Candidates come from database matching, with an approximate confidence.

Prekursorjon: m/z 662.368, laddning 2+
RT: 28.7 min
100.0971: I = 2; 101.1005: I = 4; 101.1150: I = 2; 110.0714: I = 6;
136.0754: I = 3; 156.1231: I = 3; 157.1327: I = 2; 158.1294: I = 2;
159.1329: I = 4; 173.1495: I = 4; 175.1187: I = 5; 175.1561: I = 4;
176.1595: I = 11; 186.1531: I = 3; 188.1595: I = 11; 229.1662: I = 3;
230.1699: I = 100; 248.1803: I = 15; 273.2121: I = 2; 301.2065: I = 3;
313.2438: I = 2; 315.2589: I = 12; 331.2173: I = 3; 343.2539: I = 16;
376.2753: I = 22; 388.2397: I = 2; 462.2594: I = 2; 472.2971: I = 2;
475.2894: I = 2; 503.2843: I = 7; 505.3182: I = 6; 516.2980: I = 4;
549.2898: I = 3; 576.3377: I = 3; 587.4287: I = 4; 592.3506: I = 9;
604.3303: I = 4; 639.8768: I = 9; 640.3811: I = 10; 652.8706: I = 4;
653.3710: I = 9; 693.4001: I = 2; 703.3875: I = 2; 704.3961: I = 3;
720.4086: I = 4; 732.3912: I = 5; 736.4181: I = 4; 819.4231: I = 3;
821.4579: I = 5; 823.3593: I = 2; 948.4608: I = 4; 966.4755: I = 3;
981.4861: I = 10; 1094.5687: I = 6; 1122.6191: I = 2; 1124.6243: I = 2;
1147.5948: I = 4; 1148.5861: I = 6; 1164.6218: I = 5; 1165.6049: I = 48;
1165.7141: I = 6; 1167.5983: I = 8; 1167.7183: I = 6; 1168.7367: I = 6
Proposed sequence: [TMT6plex]-LC[Carbamidomethyl]TQSEK[TMT6plex]
Chance of being right: 99%
Also possible: n/a
PTMs: a TMT 6/10/11-plex tag on the N-terminus, carbamidomethylation on C2 and a TMT 6/10/11-plex tag on K7 | Elemental formula: C50[13C]8H100N12[15N]2O18S | Calculated mass: 1322.7270 Da | Cleavages seen: 6 of 6 | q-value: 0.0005 | Protein match: Neuronal membrane glycoprotein M6-a (GPM6A, A0A669DYX8) | Residues the ladder does not order: none
Peak annotations:
100.0971: I = 2 none; 101.1005: I = 4 none; 101.1150: I = 2 none; 110.0714: I = 6 none;
136.0754: I = 3 none; 156.1231: I = 3 none; 157.1327: I = 2 none; 158.1294: I = 2 none;
159.1329: I = 4 none; 173.1495: I = 4 none; 175.1187: I = 5 none; 175.1561: I = 4 none;
176.1595: I = 11 none; 186.1531: I = 3 none; 188.1595: I = 11 none; 229.1662: I = 3 none;
230.1699: I = 100 cleaved tag; 248.1803: I = 15 none; 273.2121: I = 2 none; 301.2065: I = 3 none;
313.2438: I = 2 none; 315.2589: I = 12 a1; 331.2173: I = 3 none; 343.2539: I = 16 b1;
376.2753: I = 22 y1; 388.2397: I = 2 none; 462.2594: I = 2 none; 472.2971: I = 2 none;
475.2894: I = 2 a2; 503.2843: I = 7 b2; 505.3182: I = 6 y2; 516.2980: I = 4 none;
549.2898: I = 3 none; 576.3377: I = 3 a3; 587.4287: I = 4 none; 592.3506: I = 9 y3;
604.3303: I = 4 b3; 639.8768: I = 9 none; 640.3811: I = 10 none; 652.8706: I = 4 none;
653.3710: I = 9 p-18(2+); 693.4001: I = 2 none; 703.3875: I = 2 y4-17; 704.3961: I = 3 a4;
720.4086: I = 4 y4; 732.3912: I = 5 b4; 736.4181: I = 4 none; 819.4231: I = 3 b5;
821.4579: I = 5 y5; 823.3593: I = 2 none; 948.4608: I = 4 b6; 966.4755: I = 3 none;
981.4861: I = 10 y6; 1094.5687: I = 6 none; 1122.6191: I = 2 none; 1124.6243: I = 2 none;
1147.5948: I = 4 none; 1148.5861: I = 6 none; 1164.6218: I = 5 none; 1165.6049: I = 48 none;
1165.7141: I = 6 none; 1167.5983: I = 8 none; 1167.7183: I = 6 none; 1168.7367: I = 6 none

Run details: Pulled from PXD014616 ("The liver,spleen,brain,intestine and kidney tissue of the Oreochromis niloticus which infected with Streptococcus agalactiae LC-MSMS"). The sample was sourced from Oreochromis niloticus niloticus. Experimental condition: fraction: 10. Proteolysis was carried out with trypsin. The fragmentation method was HCD, and the measurements were made on Q Exactive.